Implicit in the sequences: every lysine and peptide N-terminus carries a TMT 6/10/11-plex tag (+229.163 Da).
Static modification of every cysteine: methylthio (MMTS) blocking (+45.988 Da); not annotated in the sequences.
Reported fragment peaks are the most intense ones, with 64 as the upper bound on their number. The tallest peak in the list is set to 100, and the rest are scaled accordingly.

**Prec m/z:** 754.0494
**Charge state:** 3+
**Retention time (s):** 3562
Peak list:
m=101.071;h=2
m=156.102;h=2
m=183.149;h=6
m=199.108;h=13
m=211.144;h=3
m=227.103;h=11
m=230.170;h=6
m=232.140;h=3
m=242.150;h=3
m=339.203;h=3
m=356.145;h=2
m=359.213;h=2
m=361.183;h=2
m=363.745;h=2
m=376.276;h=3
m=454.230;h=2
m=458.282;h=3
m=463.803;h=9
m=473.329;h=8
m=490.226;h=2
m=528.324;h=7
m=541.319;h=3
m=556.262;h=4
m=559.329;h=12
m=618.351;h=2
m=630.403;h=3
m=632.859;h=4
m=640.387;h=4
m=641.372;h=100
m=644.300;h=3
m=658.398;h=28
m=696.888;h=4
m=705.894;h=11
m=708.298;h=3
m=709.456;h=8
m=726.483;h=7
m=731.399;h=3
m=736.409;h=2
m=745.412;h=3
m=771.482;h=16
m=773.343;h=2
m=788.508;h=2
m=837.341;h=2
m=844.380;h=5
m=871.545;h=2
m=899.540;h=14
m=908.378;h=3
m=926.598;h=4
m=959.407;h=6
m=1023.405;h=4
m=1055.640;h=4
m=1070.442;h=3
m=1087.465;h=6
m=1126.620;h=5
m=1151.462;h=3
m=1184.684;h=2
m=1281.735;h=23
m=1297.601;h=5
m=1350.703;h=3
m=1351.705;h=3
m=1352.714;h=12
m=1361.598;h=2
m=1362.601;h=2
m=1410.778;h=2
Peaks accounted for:
mz,ion
101.071,imm(Q)
230.170,whole tag
232.140,y2
339.203,internal IQP
359.213,b1
361.183,y3
454.230,internal PLQD
458.282,b2
490.226,y4
541.319,b3-18
559.329,b3
630.403,a4
640.387,b4-18
644.300,y6-64
658.398,b4
708.298,y6
771.482,b5
773.343,y7-64
837.341,y7
844.380,y8-64
871.545,a6
899.540,b6
908.378,y8
959.407,y9-64
1023.405,y9
1087.465,y10-64
1151.462,y10
1297.601,y12-64
1361.598,y12
1362.601,y12 isotope
Hits:
* EVTVIQPLQDAEAM(ox)EEGR - very strong
Precursor mass error: +0.4 ppm | Explained intensity: 35% | Bonds covered: 14 of 17 | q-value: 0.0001 | From protein: Obscurin (Obscn, A2AAJ9) | Residues: 2989-3006 | Neutral mass: 2259.126 Da | Order taken from the database: P7-L8, A13-M14, G17-R18

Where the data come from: Organism of origin: Mus musculus. Sample conditions: strain: C57BL/6J; material: quadriceps muscle; extract: TiO2 phosphopeptide enrichment (acetyl-lysine flow-through); sex: male; mixed groups: young, aged, aged + Corylin, pooled reference. The protease here was trypsin. Instrument | Orbitrap Fusion Lumos.